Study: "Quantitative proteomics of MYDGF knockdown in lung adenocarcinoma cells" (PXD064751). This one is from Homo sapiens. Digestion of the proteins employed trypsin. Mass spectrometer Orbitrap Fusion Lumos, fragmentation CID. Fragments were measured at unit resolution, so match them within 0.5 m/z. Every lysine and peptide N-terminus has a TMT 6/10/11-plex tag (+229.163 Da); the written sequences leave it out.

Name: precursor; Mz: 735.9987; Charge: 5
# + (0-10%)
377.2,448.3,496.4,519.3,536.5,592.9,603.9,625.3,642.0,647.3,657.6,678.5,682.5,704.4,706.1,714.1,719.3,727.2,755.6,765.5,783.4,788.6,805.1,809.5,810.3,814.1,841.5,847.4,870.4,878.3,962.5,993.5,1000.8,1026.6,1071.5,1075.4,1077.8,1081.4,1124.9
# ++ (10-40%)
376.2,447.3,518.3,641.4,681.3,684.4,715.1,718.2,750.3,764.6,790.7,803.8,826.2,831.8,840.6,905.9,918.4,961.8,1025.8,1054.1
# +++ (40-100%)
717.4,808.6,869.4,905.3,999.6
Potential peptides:
1. GLPQLGTLGAGNHYAEIQVVDEIFNEYAAK, 0.99
Calculated mass: 3674.9350 Da | Precursor mass error: +6.0 ppm | Intensity explained: 32% | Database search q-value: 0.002 | Source protein: RNA-splicing ligase RtcB homolog (RTCB, Q9Y3I0)
Fragment ions: 905.3 [b16^2] | 447.3 [y2] | 518.3 [y3] | 961.8 [b17^2] | 764.6 [y11^2] | 376.2 [y1] | 1025.8 [b18^2 or y16-H2O^2] | 715.1 [y10^2] | 840.6 [b15^2] | 681.3 [y4] | 1075.4 [b19^2] | 448.3 [y2 13C] | 519.3 [y3 13C] | 1071.5 [y7] | 625.3 [b4] | 377.2 [y1 13C] | 682.5 [y4 13C] | 810.3 [y5]